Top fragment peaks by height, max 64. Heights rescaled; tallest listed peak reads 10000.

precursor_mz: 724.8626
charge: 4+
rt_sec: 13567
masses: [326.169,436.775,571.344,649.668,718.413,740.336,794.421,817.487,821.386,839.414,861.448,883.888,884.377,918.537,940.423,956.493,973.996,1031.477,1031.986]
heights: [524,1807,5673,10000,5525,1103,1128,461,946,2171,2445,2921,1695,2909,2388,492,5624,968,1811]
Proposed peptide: AAMHLDTVFSFC(cam)DRDLVTVFPEVVK, strong
Formula: C131H202N32O38S2
Calculated monoisotopic mass: 2895.4299 Da
Precursor error: -3.0 ppm
Bond coverage: 8 of 24
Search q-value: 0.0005
Precursor neutral mass: 2895.421 Da
Order not fixed by the main ion series: A1-T7, F9-D15, P21-K25
Assignments: y5 = 571.344, y6 +F = 718.413, y7 +V = 817.487, y8 +T = 918.537, b7 = 740.336, b8 +V = 839.414, b15^2 = 883.888, b16^2 +L = 940.423, b8-H2O = 821.386, b18-H2O^2 = 1031.477, b18-NH3^2 = 1031.986, PEV internal = 326.169

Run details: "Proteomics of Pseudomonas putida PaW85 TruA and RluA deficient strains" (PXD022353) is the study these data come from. Taxon: Pseudomonas putida KT2440. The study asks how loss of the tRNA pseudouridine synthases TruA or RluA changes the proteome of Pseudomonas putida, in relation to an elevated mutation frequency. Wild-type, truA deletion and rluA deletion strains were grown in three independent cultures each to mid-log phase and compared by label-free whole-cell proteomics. Conditions of this sample: strain: PaW85 (KT2440 isogenic); material: whole cells; genotype: wild type; medium: M9 glucose + casamino acids; time: mid-log phase. The enzyme used for digestion was trypsin. These spectra were measured on LTQ Orbitrap XL.